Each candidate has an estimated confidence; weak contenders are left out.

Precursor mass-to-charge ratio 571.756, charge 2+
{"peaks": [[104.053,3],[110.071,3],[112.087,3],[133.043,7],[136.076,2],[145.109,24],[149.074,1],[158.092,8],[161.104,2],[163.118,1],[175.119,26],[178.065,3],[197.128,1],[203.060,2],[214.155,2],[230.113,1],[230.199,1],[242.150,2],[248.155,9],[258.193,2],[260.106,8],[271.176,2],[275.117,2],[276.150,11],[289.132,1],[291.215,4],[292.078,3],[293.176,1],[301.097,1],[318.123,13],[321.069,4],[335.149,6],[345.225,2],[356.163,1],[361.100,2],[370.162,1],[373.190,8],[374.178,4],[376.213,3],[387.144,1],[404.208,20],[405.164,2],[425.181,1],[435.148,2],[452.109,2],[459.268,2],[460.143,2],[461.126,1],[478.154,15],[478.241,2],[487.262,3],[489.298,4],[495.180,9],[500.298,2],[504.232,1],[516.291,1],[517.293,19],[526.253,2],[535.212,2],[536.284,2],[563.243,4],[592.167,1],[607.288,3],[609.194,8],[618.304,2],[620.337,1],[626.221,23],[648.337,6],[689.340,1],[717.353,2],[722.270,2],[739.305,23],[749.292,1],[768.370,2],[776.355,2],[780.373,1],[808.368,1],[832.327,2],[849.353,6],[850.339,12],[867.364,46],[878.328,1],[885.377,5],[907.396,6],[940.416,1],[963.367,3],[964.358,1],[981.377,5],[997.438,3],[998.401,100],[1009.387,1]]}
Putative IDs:
  (+144.10)-MQIMC(+57.02)C(+57.02)R, probability 0.99
Mods: an iTRAQ 4-plex tag on the N-terminus, carbamidomethylation on C5 and carbamidomethylation on C6
Formula: C41[13C]3H79N14[15N]O12S4
Share of listed intensity explained: 59%
Bonds covered: 6 of 6
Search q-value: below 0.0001
Order not shown by the fragments: none
Peak assignments: y1 175.119, y2 335.149, y3 495.180, y4 626.221, y5 739.305, y6 867.364, b1 276.150, b2 404.208, b3 517.293, b4 648.337, b5 808.368, y1-NH3 158.092, y2-NH3 318.123, y3-NH3 478.154, y4-NH3 609.194, y6-NH3 850.339, a1 248.155, a2 376.213, a3 489.298, a4 620.337, a5 780.373, p-NH3++ 563.243, QI-CO internal 214.155, QI internal 242.150, MC(+57.02) internal 292.078, C(+57.02)C(+57.02) internal 321.069, QIM internal 373.190, IMC(+57.02) internal 405.164, MC(+57.02)C(+57.02) internal 452.109, immonium M 104.053, immonium R-NH3 112.087, immonium C(cam) 133.043, tag ion 145.109

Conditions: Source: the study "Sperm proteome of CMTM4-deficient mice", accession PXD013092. Sample species: Mus musculus. Experimental condition: material: sperm; itraq mix: Cmtm4 knockout and wild type. The protease here was trypsin. Analysis was carried out on Q Exactive.